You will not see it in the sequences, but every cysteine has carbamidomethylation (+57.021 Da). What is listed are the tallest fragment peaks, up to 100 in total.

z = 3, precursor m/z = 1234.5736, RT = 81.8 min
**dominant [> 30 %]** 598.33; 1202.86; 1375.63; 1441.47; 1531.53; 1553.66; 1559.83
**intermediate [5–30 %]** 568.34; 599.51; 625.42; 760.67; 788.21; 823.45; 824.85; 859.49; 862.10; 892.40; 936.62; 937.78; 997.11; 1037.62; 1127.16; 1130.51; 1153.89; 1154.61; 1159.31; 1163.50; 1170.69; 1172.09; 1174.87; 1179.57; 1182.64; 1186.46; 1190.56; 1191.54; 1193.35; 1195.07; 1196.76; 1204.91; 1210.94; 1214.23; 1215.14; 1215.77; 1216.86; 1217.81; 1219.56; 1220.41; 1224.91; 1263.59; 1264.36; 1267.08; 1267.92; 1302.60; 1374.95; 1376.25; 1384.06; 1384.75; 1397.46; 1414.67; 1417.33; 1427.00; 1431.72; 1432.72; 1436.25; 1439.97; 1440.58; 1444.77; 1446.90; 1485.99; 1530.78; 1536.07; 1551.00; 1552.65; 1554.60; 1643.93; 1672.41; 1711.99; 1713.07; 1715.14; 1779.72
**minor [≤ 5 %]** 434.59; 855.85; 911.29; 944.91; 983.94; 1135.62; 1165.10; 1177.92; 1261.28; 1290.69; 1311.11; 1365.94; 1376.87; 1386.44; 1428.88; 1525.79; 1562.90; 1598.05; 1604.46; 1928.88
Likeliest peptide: TGDSGPAGPP(+15.99)GP(+15.99)PGPP(+15.99)GPP(+15.99)GPPSGGYDFSFLPQPPQEK 0.20; or TGDSGPAGP(+15.99)P(+15.99)GPPGPP(+15.99)GPP(+15.99)GPPSGGYDFSFLPQPPQEK 0.10; or none of these 0.70
Same sequence; the site is what is uncertain.
Assignments for the leading candidate:
ion	m/z
y5	598.33
y5 isotope	599.51
y7	823.45
b11-H2O	892.40
y8	936.62
b23++	997.11
b26++	1135.62
y10	1170.69
b27++	1193.35
b30++	1384.06
y12-H2O	1414.67
b31++	1440.58
b17	1444.77
b33++	1552.65
b20	1711.99
b20 isotope	1713.07
y35++	1715.14

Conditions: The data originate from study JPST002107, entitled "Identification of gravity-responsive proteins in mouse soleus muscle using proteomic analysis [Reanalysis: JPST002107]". The sample originates from Mus musculus. Sample details: strain: C57BL/6J; material: soleus muscle; treatment: hindlimb unloading. Cleaved with trypsin. The peptides were measured on LTQ Orbitrap Elite. The fragment scans are low resolution (about ±0.5 m/z).